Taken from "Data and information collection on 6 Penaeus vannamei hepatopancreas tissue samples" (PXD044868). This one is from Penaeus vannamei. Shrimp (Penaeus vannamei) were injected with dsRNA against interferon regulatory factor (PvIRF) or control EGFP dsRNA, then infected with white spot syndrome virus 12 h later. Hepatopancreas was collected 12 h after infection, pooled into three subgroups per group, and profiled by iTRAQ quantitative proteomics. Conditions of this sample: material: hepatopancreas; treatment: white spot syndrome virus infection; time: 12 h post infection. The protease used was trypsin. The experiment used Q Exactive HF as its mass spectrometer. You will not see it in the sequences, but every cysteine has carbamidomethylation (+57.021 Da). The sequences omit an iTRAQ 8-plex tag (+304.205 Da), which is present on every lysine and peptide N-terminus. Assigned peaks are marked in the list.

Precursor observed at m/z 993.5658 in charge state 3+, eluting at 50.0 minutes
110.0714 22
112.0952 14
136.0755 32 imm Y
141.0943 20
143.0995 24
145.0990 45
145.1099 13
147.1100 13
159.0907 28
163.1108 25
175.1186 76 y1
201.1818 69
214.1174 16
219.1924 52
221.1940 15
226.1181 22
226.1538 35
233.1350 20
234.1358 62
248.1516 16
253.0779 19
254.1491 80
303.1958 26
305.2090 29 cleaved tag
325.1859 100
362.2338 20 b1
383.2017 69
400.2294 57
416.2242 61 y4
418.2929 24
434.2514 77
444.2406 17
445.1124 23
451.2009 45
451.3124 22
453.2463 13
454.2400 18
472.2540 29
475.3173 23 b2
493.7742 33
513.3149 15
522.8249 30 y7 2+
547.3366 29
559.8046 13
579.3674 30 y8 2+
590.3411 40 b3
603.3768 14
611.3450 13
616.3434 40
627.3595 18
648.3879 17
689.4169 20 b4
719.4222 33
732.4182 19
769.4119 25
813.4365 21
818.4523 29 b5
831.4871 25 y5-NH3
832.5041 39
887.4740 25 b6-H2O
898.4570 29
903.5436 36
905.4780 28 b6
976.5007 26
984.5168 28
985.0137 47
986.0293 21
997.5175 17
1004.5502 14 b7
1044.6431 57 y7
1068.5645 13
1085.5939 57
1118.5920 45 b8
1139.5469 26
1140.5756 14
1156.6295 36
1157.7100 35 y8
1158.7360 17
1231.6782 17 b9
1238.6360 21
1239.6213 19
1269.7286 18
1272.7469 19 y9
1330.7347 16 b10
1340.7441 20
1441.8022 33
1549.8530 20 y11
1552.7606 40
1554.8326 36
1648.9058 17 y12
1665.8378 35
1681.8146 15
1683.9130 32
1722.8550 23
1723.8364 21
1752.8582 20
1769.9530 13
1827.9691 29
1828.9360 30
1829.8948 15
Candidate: GIDVESVNLVVNYDLPVKPGSR
Match probability: 0.99
Alternatives: none close
Mods: only the fixed ones | Formula: C119[13C]14H220N34[15N]2O40 | Calculated monoisotopic mass: 2977.6698 Da | Bonds covered: 16 of 21 | Protein: RNA helicase (C7M84_013937, A0A3R7QHV0) | Organism: Penaeus vannamei | Neutral mass: 2977.676 Da | Residues the ladder does not order: N12-Y13, P16-K18, P19-S21